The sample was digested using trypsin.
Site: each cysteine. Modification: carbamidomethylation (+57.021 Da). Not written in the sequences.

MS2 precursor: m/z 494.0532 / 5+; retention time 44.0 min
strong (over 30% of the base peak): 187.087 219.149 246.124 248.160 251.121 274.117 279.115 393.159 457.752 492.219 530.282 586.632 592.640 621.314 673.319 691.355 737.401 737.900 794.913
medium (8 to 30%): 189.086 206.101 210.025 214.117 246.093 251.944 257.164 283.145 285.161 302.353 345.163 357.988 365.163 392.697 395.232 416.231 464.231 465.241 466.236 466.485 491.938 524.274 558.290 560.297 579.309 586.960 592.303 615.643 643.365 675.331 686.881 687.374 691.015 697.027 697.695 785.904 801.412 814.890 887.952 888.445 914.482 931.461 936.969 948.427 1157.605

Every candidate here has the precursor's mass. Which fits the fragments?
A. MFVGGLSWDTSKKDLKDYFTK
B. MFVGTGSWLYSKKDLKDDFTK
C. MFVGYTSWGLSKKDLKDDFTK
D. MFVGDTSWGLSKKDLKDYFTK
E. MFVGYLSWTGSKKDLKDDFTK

It's A: MFVGGLSWDTSKKDLKDYFTK.

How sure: almost certain
Assignments:
248.16,y2
395.23,y3
558.29,y4
673.32,y5
801.41,y6
914.48,y7
457.75,y7^2
1157.61,y9
579.31,y9^2
643.37,y10^2
686.88,y11^2
737.40,y12^2
491.94,y12^3
794.91,y13^2
530.28,y13^3
887.95,y14^2
592.30,y14^3
931.46,y15^2
621.31,y15^3
697.03,y18^3
279.12,b2
492.22,b5
691.36,b18^3
392.70,y6-NH3^2
785.90,y13-H2O^2
888.45,b16-H2O^2
251.12,a2
464.23,a5
189.09,internal-TS
214.12,internal-VGG
246.12,internal-SW-CO
274.12,internal-SW
592.64,y14^3 M+1
737.90,y12^2 M+1